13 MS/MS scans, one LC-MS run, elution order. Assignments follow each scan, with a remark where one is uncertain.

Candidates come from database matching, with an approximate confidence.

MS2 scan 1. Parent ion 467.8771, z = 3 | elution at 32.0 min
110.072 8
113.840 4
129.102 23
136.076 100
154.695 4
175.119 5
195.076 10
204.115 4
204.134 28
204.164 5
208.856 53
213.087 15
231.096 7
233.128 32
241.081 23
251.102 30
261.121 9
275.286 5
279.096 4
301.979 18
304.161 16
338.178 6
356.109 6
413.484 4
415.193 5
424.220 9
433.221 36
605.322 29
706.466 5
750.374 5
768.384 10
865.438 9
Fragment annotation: 204.134 -> y2 +GK | 605.322 -> y6 | 768.384 -> y7 +Y | 865.438 -> y8 +P | 433.221 -> y8++ | 129.102 -> y1-H2O | 750.374 -> y7-H2O | 424.220 -> y8-H2O++ | 241.081 -> b2-H2O | 356.109 -> b3-H2O | 231.096 -> a2 | 233.128 -> internal YP-CO | 251.102 -> internal DY-CO | 261.121 -> internal YP | 279.096 -> internal DY | 136.076 -> imm. Y
Putative IDs:
1. EEDYPYTGKDGK, 90%

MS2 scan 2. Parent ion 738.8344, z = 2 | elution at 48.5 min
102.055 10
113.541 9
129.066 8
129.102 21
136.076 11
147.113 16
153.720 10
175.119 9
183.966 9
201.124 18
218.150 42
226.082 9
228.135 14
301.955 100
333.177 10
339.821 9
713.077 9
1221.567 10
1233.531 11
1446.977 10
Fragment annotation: nothing assigned
Putative IDs: unassigned

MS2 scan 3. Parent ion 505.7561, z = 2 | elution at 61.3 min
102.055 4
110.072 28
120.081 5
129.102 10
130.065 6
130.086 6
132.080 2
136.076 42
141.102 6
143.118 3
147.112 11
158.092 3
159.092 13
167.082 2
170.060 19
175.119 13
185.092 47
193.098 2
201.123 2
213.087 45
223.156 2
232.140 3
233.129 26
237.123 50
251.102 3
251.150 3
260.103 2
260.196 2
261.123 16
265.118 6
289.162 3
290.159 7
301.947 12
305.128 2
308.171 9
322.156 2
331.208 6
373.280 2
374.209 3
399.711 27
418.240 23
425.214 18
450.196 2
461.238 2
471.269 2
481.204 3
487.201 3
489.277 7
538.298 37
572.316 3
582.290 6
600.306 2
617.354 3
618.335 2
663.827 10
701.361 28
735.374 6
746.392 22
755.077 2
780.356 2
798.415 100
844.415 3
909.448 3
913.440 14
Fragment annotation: 147.112 -> y1 +K | 260.196 -> y2 +L | 373.280 -> y3 +L | 617.354 -> y5 +ED | 746.392 -> y6 +E | 909.448 -> y7 +Y | 265.118 -> b2 +TY | 129.102 -> y1-H2O | 130.086 -> y1-NH3 | 237.123 -> a2 | 102.055 -> imm. E | 136.076 -> imm. Y
Putative IDs:
1. TYEEDLLK, 80%

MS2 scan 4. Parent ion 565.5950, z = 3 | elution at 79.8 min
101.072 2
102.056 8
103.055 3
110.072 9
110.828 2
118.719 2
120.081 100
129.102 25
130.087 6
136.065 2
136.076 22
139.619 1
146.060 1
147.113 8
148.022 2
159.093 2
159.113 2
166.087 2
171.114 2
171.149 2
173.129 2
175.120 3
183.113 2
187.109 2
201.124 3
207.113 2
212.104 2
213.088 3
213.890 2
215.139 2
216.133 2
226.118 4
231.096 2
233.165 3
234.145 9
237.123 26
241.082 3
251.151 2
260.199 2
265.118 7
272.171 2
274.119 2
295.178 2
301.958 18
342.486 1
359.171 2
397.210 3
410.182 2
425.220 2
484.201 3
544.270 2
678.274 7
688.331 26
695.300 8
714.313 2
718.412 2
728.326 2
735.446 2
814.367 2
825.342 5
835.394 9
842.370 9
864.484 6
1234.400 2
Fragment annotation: 147.113 -> y1 +K | 234.145 -> y2 +S | 397.210 -> y3 +Y | 544.270 -> y4 +F | 688.331 -> y6 +GS | 835.394 -> y7 +F | 129.102 -> y1-H2O | 130.087 -> y1-NH3 | 216.133 -> y2-H2O | 241.082 -> b2-H2O | 484.201 -> b4-H2O | 695.300 -> b6-H2O | 842.370 -> b7-H2O | 102.056 -> a1 | 231.096 -> a2 | 212.104 -> internal PN | 359.171 -> internal PNF | 120.081 -> imm. F | 136.076 -> imm. Y
Putative IDs:
1. EEDKPNFFGSFYSK, 90%

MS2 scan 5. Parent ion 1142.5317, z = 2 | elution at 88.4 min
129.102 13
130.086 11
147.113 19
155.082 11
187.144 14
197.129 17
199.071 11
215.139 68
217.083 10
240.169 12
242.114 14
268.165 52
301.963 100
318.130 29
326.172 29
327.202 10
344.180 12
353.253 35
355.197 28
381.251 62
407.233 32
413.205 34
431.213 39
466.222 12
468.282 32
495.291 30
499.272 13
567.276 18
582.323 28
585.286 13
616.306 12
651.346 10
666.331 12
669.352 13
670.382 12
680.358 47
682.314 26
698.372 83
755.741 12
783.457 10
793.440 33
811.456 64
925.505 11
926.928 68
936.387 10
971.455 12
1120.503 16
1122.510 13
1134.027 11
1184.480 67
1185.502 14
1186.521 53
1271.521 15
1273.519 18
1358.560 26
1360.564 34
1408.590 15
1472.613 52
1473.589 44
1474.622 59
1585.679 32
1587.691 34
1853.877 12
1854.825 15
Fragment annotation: nothing assigned
Putative IDs: no confident match

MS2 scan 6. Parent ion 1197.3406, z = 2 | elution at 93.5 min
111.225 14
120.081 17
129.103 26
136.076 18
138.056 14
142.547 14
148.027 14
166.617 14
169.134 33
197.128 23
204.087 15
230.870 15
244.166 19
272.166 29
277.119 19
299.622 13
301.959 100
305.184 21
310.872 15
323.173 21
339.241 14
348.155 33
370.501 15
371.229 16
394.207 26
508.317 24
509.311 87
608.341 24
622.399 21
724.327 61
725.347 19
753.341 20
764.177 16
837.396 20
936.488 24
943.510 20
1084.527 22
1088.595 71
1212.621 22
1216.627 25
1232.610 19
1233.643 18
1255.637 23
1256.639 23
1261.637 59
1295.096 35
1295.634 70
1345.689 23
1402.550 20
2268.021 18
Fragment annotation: nothing assigned
Putative IDs: no peptide assigned

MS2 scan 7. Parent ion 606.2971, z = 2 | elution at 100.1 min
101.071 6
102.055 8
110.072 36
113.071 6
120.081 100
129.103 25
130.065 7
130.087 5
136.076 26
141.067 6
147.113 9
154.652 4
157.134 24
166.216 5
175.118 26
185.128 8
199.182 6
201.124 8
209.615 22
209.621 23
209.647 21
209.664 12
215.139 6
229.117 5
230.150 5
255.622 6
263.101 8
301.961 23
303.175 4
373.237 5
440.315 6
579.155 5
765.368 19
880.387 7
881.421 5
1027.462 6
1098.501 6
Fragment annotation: nothing assigned
Putative IDs: unidentified

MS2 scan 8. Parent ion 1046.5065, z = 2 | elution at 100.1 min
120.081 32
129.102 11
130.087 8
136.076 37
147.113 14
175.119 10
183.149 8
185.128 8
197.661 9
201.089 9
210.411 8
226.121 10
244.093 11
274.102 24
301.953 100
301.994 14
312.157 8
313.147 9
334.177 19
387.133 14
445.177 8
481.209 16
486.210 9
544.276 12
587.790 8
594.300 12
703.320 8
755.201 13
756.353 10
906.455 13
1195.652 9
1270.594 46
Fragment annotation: 147.113 -> y1 +K | 544.276 -> y4 +FYS | 1270.594 -> y12 | 334.177 -> b3 +GLY | 481.209 -> b4 +M[+15.9949] | 594.300 -> b5 +I | 129.102 -> y1-H2O | 130.087 -> y1-NH3 | 120.081 -> imm. F | 136.076 -> imm. Y
Putative IDs:
1. GLYM[+15.9949]IDIGQNDIAGAFYSK, 90%

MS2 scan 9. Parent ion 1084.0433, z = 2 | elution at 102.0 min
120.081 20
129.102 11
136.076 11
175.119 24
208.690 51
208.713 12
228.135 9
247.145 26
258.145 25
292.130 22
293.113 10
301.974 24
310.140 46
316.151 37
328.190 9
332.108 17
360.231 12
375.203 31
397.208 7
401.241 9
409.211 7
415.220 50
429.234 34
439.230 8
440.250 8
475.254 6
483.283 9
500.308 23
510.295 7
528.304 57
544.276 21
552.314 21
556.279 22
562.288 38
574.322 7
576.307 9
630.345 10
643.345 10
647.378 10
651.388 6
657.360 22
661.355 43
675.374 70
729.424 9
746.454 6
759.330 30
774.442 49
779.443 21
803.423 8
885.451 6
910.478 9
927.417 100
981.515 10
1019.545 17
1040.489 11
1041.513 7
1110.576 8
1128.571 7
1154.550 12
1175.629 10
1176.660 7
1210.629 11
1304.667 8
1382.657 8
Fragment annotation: 175.119 -> y1 +R | 759.330 -> y6 | 927.417 -> y8 +PA | 1154.550 -> y10 +NL | 1382.657 -> y12 +DL | 258.145 -> b3 +SAV | 1110.576 -> b11-NH3
Putative IDs:
1. SAVVSLDLDLNLPAPEDENR, 60%
2. VLSSLQRFRC[+57.0215]SYNFSFR, 15%
The evidence is split between these peptides.
Likely also present: SDEYSQDMTQAMGAVLTYR (2+), giving 332.108 -> b3 | 439.230 -> y3 | 552.314 -> y4 | 651.388 -> y5 | 779.443 -> y7 | 910.478 -> y8 | 981.515 -> y9 | 1210.629 -> y11

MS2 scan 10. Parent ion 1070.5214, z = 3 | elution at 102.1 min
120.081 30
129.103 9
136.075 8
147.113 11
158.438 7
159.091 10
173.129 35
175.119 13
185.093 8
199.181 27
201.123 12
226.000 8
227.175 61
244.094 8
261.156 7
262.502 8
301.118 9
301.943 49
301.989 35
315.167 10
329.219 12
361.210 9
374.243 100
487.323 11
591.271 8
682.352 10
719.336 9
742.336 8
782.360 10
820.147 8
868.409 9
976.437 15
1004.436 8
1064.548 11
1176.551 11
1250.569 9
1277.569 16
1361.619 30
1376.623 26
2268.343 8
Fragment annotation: 147.113 -> y1 +K | 261.156 -> y2 +N | 591.271 -> y6 | 719.336 -> y7 +Q | 976.437 -> y9 +EQ | 1176.551 -> y11 +SI | 1376.623 -> y13 +AE | 244.094 -> b2 +EN | 301.118 -> b3 +G | 1064.548 -> b10 | 129.103 -> y1-H2O
Putative IDs:
1. ENGHMVIVIAEGAGQDLVAESIEQQDASGNK, 90%

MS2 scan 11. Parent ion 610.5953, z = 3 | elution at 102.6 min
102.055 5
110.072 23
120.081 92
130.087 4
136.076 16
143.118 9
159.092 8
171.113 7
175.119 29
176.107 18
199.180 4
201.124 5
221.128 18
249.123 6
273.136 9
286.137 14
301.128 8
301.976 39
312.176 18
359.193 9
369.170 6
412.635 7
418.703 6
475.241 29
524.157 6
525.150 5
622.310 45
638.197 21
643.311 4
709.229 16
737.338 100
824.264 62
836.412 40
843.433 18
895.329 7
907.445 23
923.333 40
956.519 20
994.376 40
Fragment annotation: nothing assigned
Putative IDs: unassigned

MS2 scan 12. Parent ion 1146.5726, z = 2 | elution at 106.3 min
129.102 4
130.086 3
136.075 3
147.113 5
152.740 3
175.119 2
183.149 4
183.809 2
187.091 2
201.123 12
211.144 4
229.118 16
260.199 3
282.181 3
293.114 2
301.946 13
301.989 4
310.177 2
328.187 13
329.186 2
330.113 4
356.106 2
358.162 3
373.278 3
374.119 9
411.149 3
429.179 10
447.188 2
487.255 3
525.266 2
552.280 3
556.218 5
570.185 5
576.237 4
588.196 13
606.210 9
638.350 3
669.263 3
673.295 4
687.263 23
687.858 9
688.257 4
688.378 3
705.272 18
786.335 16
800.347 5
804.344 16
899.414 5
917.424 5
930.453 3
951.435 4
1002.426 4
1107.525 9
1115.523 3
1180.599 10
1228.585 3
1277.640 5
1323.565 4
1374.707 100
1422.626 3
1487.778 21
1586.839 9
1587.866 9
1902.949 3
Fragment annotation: nothing assigned
Putative IDs: unidentified

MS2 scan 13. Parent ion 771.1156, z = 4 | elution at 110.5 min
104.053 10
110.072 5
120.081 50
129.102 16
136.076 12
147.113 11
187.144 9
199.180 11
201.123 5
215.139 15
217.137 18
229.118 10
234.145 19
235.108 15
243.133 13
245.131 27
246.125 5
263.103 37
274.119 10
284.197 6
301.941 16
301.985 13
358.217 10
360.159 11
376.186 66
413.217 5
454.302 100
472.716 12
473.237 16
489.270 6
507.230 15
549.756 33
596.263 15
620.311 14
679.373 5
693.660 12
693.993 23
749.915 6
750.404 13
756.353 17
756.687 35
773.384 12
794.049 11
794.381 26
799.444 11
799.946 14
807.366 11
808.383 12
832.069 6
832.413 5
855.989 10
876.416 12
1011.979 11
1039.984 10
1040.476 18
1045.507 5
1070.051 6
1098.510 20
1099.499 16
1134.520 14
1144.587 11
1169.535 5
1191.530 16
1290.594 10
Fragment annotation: nothing assigned
Putative IDs: none found

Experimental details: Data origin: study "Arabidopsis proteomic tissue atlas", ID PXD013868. Sample source (organism): Arabidopsis thaliana. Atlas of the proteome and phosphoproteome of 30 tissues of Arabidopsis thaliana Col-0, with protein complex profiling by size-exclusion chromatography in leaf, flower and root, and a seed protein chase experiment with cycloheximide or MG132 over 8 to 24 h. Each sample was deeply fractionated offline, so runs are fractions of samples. Recorded for this sample: strain: Columbia-0; genotype: wild type. The protein sample was treated with trypsin for digestion. The measurements used Q Exactive HF as the mass spectrometer and HCD for fragmentation.